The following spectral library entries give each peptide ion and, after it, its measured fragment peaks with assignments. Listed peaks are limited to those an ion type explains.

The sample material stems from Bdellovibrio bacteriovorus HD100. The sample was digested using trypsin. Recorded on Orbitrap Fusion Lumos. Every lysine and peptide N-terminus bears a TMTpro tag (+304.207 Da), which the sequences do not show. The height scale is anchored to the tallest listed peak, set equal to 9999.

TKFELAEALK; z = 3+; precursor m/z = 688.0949
[305.213,2427] = whole tag, [406.261,1766] = b1, [419.785,1075] = b2 2+, [451.319,9999] = y1,
[493.320,892] = b3 2+, [557.840,7693] = b4 2+, [564.402,5297] = y2, [614.382,4534] = b5 2+,
[635.440,4785] = y3, [649.899,3698] = b6 2+, [714.421,6926] = b7 2+, [749.939,4593] = b8 2+,
[750.440,4943] = b8 2+ 13C, [764.482,3767] = y4, [806.483,971] = b9 2+, [829.010,751] = y9 2+,
[829.512,1228] = y9 2+ 13C, [835.518,3969] = y5, [948.600,2293] = y6, [1077.645,1165] = y7,
[1114.674,993] = b4, [1224.716,967] = y8, [1225.716,1119] = y8 13C, [1427.840,815] = b7,
[1428.840,1233] = b7 13C, [1498.875,824] = b8, [1499.876,943] = b8 13C
Estimated confidence: 99%